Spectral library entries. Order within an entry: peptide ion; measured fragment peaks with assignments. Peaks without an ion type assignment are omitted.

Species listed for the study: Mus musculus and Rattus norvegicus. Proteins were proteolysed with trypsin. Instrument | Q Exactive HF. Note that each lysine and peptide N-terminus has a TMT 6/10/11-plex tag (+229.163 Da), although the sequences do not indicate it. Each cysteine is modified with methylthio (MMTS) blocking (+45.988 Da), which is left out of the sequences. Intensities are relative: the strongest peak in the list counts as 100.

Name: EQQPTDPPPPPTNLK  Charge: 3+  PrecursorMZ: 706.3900
996.6037;10 <y7 13C>,
995.6010;10 <y7>,
928.4529;27 <b6>,
898.5536;10 <y6>,
615.3259;26 <b3>,
595.3557;10 <y9^2>,
498.3058;29 <y7^2>,
487.2674;21 <b2>,
449.7798;6 <y6^2>,
376.2727;11 <y1>,
359.2104;11 <b1>,
230.1685;100 <tag ion>
Certainty: very strong

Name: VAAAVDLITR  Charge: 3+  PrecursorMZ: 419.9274
756.4415;25 <b6>,
617.3583;90 <y5>,
599.3473;6 <y5-H2O>,
542.3466;100 <b4>,
502.3301;35 <y4>,
471.3100;91 <b3>,
443.3142;6 <a3>,
400.2728;87 <b2>,
389.2485;34 <y3>,
372.2783;8 <a2>,
329.2368;55 <b1>,
301.2427;34 <a1>,
276.1649;21 <y2>,
259.1382;18 <y2-NH3>,
230.1687;68 <tag ion>,
229.1163;7 <DL internal>,
215.1373;5 <IT internal>,
201.1225;26 <DL-CO internal>,
175.1180;35 <y1>,
158.0913;5 <y1-NH3>
Certainty: very strong

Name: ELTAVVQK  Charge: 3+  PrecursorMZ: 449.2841
743.4455;48 <b5>,
715.4521;9 <a5>,
644.3777;100 <b4>,
626.3663;13 <b4-H2O>,
616.3854;14 <a4>,
603.3988;32 <y3>,
573.3409;60 <b3>,
555.3307;30 <b3-H2O>,
545.3463;7 <a3>,
504.3312;78 <y2>,
487.3043;31 <y2-NH3>,
486.3203;6 <y2-H2O>,
472.2938;38 <b2>,
444.2999;13 <a2>,
376.2732;76 <y1>,
359.2102;65 <b1>,
331.2155;19 <a1>,
244.1559;10 <y2-NH3^2>,
230.1687;70 <tag ion>
Certainty: very strong

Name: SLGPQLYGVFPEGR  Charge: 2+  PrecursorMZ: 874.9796
1517.8026;11 <b12>,
1432.7560;15 <y13>,
1319.6718;37 <y12>,
1291.7217;20 <b10>,
1262.6473;17 <y11>,
1144.6522;18 <b9>,
1045.5846;14 <b8>,
988.5628;10 <b7>,
924.4548;14 <y8>,
866.4686;20 <precursor-NH3^2>,
865.9715;15 <precursor-H2O^2>,
825.5007;12 <b6>,
761.3916;16 <y7>,
712.4154;34 <b5>,
684.4237;11 <a5>,
487.3057;39 <b3>,
458.2335;18 <y4>,
441.2059;17 <y4-NH3>,
430.2836;37 <b2>,
402.2888;17 <a2>,
317.2004;60 <b1>,
289.2057;31 <a1>,
283.1385;13 <GPQ internal>,
232.1390;44 <y2>,
230.1689;100 <tag ion>,
227.1012;22 <PE internal>,
226.1173;37 <PQ internal>,
199.1066;16 <PE-CO internal>,
175.1180;22 <y1>,
158.0915;15 <y1-NH3>,
136.0750;24 <Imm-Y>,
120.0803;19 <Imm-F>
Certainty: very strong